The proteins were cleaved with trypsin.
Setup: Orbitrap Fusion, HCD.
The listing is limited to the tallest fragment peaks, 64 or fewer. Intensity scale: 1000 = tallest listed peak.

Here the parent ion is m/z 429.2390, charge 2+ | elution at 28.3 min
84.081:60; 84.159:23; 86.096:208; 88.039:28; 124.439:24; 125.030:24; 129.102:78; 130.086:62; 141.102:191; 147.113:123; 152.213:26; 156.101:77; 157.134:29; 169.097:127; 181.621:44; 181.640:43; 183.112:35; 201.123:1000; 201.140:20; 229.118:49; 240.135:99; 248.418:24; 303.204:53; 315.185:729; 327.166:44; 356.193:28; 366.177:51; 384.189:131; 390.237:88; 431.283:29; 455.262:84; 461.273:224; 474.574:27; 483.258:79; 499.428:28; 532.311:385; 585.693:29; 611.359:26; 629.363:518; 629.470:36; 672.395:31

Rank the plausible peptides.
1. DIPAASGVK [99%]

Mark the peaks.
- 201.123: a2
- 315.185: y7++
- 629.363: y7
- 532.311: y6
- 461.273: y5
- 86.096: Imm-L/I
- 141.102: PA-CO internal
- 384.189: PAASG internal
- 169.097: PA internal
- 147.113: y1
- 240.135: PAA internal
- 390.237: y4
- 483.258: PAASGV internal
- 129.102: y1-H2O
- 130.086: y1-NH3
- 84.081: Imm-K-NH3
- 303.204: y3
- 229.118: b2
- 327.166: PAAS internal
- 88.039: a1
- 611.359: y7-H2O

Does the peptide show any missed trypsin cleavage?
None present.

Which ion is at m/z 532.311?
The annotation at m/z 532.311 is y6, which stands for the last 6 residues (AASGVK), charge 1+.

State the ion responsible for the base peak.
m/z 201.123, ion a2, the first 2 residues (DI), charge 1+, minus CO.